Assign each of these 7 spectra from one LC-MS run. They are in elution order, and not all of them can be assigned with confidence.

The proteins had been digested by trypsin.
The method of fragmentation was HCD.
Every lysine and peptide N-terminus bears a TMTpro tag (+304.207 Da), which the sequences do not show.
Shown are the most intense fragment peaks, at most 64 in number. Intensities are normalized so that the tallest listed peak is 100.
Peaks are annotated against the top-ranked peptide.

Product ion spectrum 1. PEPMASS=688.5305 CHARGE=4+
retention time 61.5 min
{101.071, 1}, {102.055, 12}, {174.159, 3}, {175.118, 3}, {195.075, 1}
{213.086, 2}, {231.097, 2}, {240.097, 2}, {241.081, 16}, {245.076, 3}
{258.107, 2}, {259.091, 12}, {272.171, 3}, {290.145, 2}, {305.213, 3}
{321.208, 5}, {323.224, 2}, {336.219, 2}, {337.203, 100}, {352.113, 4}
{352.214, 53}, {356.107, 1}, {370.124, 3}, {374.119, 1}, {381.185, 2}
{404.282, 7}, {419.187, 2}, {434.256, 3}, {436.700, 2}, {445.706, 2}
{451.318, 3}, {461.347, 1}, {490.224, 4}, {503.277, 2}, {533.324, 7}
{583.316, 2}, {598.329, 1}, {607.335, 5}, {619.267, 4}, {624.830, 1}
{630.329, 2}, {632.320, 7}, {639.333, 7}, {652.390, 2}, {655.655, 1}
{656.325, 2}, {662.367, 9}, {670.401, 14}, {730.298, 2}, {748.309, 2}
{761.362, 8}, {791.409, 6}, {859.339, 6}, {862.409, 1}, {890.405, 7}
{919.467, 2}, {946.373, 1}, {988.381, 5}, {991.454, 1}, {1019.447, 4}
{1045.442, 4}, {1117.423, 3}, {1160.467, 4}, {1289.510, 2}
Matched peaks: 175.118: y1+ | 290.145: y2+ | 419.187: y3+ | 490.224: y4+ | 619.267: y5+ | 748.309: y6+ | 404.282: b1+ | 533.324: b2+ | 662.367: b3+ | 791.409: b4+ | 919.467: b5+ | 730.298: y6-H2O+ | 859.339: y7-H2O+ | 946.373: y8-H3PO4+ | 1045.442: y9-H3PO4+ | 1160.467: y10-H3PO4+ | 1289.510: y11-H3PO4+ | 101.071: Q immonium | 102.055: E immonium | 305.213: tag ion
Proposed sequence: VEEEQEADEEDVS[Phospho]EEEAEDR with an M+1 precursor - 99%

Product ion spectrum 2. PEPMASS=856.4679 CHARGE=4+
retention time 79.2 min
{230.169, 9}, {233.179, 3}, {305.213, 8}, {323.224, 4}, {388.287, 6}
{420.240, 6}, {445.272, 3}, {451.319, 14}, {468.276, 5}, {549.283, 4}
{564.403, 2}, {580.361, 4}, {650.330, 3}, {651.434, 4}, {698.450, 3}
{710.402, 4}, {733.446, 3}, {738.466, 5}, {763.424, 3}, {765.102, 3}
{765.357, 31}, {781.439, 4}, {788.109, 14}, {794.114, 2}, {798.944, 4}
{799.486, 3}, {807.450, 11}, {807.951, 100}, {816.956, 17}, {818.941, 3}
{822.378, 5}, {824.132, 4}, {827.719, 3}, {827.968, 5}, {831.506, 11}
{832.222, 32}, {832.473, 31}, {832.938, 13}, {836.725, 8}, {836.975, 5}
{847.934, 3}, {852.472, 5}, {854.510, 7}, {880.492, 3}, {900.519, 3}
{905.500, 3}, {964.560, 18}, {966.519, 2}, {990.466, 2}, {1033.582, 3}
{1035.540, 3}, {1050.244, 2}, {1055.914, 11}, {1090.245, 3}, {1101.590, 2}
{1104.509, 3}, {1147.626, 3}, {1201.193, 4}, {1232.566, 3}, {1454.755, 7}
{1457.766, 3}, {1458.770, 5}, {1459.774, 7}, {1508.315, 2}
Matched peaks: 451.319: y1+ | 564.403: y2+ | 651.434: y3+ | 738.466: y4+ | 964.560: y6+ | 880.492: y10++ | 420.240: b1+ | 549.283: b2+ | 650.330: b3+ | 1033.582: y7-H3PO4+ | 733.446: y8-H3PO4++ | 831.506: y10-H3PO4++ | 305.213: tag ion
Proposed sequence: DETNGPANQKPVKS[Phospho]PESSIK - 90%

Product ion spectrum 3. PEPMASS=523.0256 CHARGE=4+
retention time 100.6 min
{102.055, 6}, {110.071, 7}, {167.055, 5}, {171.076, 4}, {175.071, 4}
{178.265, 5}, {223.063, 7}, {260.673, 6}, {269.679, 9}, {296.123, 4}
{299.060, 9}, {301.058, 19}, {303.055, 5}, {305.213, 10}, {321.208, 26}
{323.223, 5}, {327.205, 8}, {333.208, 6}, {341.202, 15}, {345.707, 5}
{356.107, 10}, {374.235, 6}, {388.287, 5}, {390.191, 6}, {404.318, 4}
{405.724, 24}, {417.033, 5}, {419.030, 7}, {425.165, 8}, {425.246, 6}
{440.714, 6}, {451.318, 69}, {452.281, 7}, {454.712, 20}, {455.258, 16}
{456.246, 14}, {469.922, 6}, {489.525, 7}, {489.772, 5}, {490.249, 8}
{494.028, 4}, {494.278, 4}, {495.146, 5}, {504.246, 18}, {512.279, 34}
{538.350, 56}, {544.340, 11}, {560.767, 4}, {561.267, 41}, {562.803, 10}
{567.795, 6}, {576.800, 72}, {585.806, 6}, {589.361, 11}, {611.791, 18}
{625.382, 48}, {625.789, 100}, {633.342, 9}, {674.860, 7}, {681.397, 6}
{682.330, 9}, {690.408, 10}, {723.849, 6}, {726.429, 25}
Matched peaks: 451.318: y1+ | 538.350: y2+ | 269.679: y2++ | 625.382: y3+ | 726.429: y4+ | 390.191: b4++ | 454.712: b5++ | 504.246: b6++ | 561.267: b7++ | 625.789: b8++ | 682.330: b9++ | 260.673: y2-H2O++ | 544.340: b3-H3PO4+ | 681.397: b4-H3PO4+ | 341.202: b4-H3PO4++ | 405.724: b5-H3PO4++ | 455.258: b6-H3PO4++ | 512.279: b7-H3PO4++ | 576.800: b8-H3PO4++ | 633.342: b9-H3PO4++ | 723.849: b10-H2O++ | 175.071: int(SS) | 456.246: int(VNEL) | 102.055: E immonium | 110.071: H immonium | 305.213: tag ion
Proposed sequence: S[Phospho]LGHEVNELTSSK - 98%

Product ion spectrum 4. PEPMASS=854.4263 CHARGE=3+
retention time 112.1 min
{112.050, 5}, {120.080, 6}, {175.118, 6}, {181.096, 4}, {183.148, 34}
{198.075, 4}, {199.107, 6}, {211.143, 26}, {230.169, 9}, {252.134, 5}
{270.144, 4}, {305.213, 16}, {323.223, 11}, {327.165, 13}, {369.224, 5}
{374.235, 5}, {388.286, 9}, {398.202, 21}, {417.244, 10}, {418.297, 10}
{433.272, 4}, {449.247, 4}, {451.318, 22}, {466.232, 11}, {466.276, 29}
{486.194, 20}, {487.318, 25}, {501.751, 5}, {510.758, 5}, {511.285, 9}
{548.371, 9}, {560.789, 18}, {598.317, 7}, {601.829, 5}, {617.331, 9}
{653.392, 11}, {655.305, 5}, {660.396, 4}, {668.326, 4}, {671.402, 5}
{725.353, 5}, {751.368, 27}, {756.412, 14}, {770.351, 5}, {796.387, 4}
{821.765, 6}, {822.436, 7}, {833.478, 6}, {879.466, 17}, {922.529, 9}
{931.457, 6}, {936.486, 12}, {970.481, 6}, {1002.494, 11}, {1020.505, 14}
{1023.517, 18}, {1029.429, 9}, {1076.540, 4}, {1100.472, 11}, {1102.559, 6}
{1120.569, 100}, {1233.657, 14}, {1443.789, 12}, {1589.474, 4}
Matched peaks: 175.118: y1+ | 369.224: y3+ | 466.276: y4+ | 879.466: y8+ | 936.486: y9+ | 1023.517: y10+ | 1120.569: y11+ | 560.789: y11++ | 1233.657: y12+ | 617.331: y12++ | 1443.789: y14+ | 418.297: b1+ | 449.247: y4-NH3+ | 1102.559: y11-H2O+ | 931.457: y18-H2O++ | 487.318: b2-H3PO4+ | 751.368: b4-H3PO4+ | 1029.429: b6-H2O+ | 1020.505: b7-H3PO4+ | 1100.472: b7-H2O+ | 821.765: prec-H3PO4+++ | 181.096: int(PT-H2O) | 183.148: int(PI-CO) | 199.107: int(PT) | 211.143: int(PI) | 252.134: int(PTA-H2O) | 270.144: int(PTA) | 327.165: int(TQP) | 305.213: tag ion
Proposed sequence: LS[Phospho]PS[Phospho]PTAPILPSGPSTQPPPR - 90%; LS[Phospho]PSPT[Phospho]APILPSGPSTQPPPR - 5%

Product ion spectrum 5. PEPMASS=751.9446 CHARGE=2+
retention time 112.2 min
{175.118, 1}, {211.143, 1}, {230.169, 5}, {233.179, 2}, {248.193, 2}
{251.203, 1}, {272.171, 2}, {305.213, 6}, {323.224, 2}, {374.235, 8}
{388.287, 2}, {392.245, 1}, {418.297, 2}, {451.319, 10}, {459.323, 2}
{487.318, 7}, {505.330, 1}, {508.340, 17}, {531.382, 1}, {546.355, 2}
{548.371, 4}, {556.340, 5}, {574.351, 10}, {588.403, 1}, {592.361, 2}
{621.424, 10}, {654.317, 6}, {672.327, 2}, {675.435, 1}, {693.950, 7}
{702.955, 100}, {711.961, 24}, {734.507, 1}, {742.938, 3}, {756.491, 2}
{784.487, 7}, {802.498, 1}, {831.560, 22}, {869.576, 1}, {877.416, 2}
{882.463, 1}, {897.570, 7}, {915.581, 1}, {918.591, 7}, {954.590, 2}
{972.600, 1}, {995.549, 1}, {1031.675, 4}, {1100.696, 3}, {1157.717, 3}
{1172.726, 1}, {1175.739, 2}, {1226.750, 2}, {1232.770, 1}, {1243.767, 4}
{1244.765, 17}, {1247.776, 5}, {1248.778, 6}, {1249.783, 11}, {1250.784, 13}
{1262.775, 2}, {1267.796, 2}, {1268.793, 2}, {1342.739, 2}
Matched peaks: 451.319: y1+ | 508.340: y2+ | 621.424: y3+ | 734.507: y4+ | 831.560: y5+ | 918.591: y6+ | 1031.675: y7+ | 672.327: b3+ | 882.463: b5+ | 995.549: b6+ | 487.318: b2-H3PO4+ | 574.351: b3-H3PO4+ | 654.317: b3-H2O+ | 784.487: b5-H3PO4+ | 897.570: b6-H3PO4+ | 954.590: b7-H3PO4+ | 702.955: prec-H3PO4++ | 742.938: prec-H2O++ | 211.143: int(PI) | 305.213: tag ion
Proposed sequence: S[Phospho]LSPIIGK - 90%; SLS[Phospho]PIIGK - 5%

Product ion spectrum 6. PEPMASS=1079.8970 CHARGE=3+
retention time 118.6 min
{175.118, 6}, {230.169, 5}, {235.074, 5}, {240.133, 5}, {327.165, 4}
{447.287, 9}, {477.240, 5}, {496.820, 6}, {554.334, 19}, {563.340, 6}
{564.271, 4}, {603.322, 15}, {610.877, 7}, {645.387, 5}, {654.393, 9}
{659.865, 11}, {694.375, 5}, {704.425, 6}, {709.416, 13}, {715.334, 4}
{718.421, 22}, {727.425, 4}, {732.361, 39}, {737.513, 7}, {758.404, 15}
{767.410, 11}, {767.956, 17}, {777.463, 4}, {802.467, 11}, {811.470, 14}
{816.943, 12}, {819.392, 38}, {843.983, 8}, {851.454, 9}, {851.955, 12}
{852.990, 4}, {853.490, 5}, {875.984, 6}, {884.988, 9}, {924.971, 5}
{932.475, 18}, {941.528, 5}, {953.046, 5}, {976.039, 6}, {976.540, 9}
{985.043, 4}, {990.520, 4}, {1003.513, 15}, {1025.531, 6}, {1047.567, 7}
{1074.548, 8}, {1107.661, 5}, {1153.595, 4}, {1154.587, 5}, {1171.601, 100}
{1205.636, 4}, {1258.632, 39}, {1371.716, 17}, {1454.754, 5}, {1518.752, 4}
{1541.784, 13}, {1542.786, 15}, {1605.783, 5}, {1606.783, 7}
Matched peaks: 175.118: y1+ | 477.240: y4+ | 564.271: y5+ | 732.361: y7+ | 819.392: y8+ | 932.475: y9+ | 1003.513: y10+ | 1074.548: y11+ | 1171.601: y12+ | 1258.632: y13+ | 1371.716: y14+ | 1518.752: y15+ | 1605.783: y16+ | 737.513: b1+ | 1205.636: b5+ | 603.322: b5++ | 659.865: b6++ | 767.410: b8++ | 816.943: b9++ | 990.520: b12++ | 1153.595: b16++ | 715.334: y7-NH3+ | 1454.754: y15-CH4SO+ | 1541.784: y16-CH4SO+ | 447.287: b3-H3PO4++ | 496.820: b4-H3PO4++ | 1107.661: b5-H3PO4+ | 554.334: b5-H3PO4++ | 610.877: b6-H3PO4++ | 654.393: b7-H3PO4++ | 694.375: b7-H2O++ | 718.421: b8-H3PO4++ | 758.404: b8-H2O++ | 767.956: b9-H3PO4++ | 811.470: b10-H3PO4++ | 851.454: b10-H2O++ | 884.988: b11-H3PO4++ | 924.971: b11-H2O++ | 941.528: b12-H3PO4++ | 985.043: b13-H3PO4++ | 235.074: int(SM[Oxidation]) | 240.133: int(PAA) | 327.165: int(SPAA) | 851.955: b10-H2O++ iso1 | 1542.786: y16-CH4SO+ iso1 | 1606.783: y16+ iso1
Proposed sequence: KSS[Phospho]VDLSQVSM[Oxidation]LSPAALSPASSSQR - 55%; KS[Phospho]SVDLSQVSM[Oxidation]LSPAALSPASSSQR - 45%

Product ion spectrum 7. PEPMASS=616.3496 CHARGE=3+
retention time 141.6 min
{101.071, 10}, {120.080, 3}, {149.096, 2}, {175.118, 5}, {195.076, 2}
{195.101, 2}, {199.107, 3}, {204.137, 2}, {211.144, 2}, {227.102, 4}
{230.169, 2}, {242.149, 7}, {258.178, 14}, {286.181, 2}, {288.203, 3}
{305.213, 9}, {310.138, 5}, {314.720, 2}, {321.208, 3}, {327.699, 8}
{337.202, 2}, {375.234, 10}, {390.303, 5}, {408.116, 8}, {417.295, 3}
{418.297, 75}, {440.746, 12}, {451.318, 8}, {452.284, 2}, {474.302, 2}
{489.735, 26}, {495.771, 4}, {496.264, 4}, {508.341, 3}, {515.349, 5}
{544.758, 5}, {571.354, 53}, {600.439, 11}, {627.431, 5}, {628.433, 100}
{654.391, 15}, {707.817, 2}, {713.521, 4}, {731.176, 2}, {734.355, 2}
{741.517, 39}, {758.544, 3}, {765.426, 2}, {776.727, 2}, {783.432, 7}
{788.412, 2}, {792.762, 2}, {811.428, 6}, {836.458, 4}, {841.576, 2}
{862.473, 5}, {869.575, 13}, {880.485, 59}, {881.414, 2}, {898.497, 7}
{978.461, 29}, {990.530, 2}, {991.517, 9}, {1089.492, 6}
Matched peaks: 175.118: y1+ | 288.203: y2+ | 375.234: y3+ | 474.302: y4+ | 571.354: y5+ | 286.181: y5++ | 881.414: y7+ | 978.461: y8+ | 489.735: y8++ | 418.297: b1+ | 515.349: b2+ | 628.433: b3+ | 741.517: b4+ | 869.575: b5+ | 654.391: y6-H3PO4+ | 734.355: y6-H2O+ | 327.699: y6-H3PO4++ | 783.432: y7-H3PO4+ | 880.485: y8-H3PO4+ | 440.746: y8-H3PO4++ | 1089.492: y9-NH3+ | 544.758: y9-H2O++ | 390.303: a1+ | 600.439: a3+ | 713.521: a4+ | 841.576: a5+ | 199.107: int(PE-CO) | 211.144: int(PL) | 227.102: int(PE) | 242.149: int(LQ) | 408.116: int(PET[Phospho]) | 452.284: int(PLLQ) | 101.071: Q immonium | 305.213: tag ion
Proposed sequence: LPLLQPET[Phospho]PVSLR - 99%